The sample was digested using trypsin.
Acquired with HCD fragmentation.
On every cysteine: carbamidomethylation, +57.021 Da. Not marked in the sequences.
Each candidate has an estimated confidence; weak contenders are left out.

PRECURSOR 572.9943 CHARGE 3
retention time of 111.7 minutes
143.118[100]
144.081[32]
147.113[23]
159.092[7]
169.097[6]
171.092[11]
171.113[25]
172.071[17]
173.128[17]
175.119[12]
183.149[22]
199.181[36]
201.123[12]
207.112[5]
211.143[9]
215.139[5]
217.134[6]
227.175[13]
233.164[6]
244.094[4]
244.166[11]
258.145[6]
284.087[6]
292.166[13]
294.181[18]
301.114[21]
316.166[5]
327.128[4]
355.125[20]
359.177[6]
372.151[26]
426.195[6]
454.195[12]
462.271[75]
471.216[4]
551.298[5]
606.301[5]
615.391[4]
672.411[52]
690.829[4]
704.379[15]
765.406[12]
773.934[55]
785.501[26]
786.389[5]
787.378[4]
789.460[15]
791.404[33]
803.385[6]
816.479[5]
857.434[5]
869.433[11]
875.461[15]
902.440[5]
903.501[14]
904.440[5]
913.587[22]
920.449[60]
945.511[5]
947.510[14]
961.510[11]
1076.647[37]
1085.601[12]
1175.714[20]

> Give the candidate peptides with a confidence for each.
AVGNEAVYKLPLPAFK
How sure: 99%

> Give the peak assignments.
a2 143.118
y1 147.113
int. PA 169.097
b2 171.113
int. GN 172.071
int. LP-CO 183.149
int. LP 211.143
int. NE 244.094
int. YK 292.166
y2 294.181
int. GNE 301.114
int. PAF 316.166
int. GNEA 372.151
b5-NH3 454.195
y4 462.271
b5 471.216
y6 672.411
y14++ 773.934
y7 785.501
y8 913.587
y9 1076.647
y10 1175.714

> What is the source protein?
Uncharacterized protein (Bd2229, Q6MKZ7, Bdellovibrio bacteriovorus), residues 112 to 127.